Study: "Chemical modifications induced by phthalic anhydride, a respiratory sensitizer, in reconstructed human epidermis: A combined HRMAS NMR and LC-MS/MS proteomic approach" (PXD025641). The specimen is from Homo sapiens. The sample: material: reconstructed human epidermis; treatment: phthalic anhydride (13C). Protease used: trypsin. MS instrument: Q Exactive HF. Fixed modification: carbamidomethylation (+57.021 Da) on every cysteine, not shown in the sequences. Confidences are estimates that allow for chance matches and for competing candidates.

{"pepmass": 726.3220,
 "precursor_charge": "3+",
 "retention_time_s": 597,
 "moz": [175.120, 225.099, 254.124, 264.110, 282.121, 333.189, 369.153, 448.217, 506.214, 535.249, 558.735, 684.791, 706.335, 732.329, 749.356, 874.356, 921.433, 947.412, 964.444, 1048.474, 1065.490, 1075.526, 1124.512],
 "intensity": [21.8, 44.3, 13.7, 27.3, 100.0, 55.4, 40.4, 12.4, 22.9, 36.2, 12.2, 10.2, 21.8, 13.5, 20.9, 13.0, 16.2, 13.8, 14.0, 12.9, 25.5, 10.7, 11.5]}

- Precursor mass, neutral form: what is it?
  Applying (m/z − 1.00728) × 3 yields 2175.944 Da.

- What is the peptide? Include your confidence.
  SGHSGSHHSHTTSQGR[+0.9840]SDASR (prob. 90%)

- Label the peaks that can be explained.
  175.120 [y1], 333.189 [y3], 448.217 [y4], 535.249 [y5], 749.356 [y7], 964.444 [y9], 1065.490 [y10], 282.121 [b3], 369.153 [b4], 874.356 [b9], 506.214 [b10(2+)], 732.329 [y7-NH3], 947.412 [y9-NH3], 1048.474 [y10-NH3], 264.110 [b3-H2O], 254.124 [a3], 225.099 [HS internal]

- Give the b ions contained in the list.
  b3, b4, b9 and b10.

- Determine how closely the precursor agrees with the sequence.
  The m/z should be 726.3203 in theory, so the error is +2.4 ppm.

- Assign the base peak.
  The peak at m/z 282.121 belongs to b3, i.e. the first 3 residues (SGH), charge 1+.